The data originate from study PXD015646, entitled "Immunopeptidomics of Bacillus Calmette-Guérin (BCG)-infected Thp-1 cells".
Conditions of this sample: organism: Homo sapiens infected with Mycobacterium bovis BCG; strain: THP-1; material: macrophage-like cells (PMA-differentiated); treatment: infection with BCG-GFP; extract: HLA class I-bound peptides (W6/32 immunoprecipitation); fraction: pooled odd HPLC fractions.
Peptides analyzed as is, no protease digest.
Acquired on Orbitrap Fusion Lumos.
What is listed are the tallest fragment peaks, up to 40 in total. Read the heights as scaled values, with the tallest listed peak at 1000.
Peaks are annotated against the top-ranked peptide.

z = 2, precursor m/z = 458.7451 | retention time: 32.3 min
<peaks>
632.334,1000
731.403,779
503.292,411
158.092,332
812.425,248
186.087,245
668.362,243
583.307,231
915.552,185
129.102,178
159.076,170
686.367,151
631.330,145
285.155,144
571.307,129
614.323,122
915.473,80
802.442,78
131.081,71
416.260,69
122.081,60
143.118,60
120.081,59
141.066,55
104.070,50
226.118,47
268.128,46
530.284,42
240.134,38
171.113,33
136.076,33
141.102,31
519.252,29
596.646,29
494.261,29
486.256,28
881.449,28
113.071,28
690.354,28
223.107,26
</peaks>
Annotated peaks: 416.260 is y4 | 503.292 is y5 +S | 632.334 is y6 +E | 731.403 is y7 +V | 802.442 is y8 +A | 186.087 is b2 +NA | 285.155 is b3 +V | 614.323 is y6-H2O | 268.128 is b3-NH3 | 158.092 is a2 | 143.118 is internal AV-CO | 171.113 is internal AV
Interpretation: NAVESGRAL
Estimated probability: 0.99
Could also be: n/a
Precursor error: -1.9 ppm; Explained intensity: 57%; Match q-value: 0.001; Measured neutral mass: 915.476 Da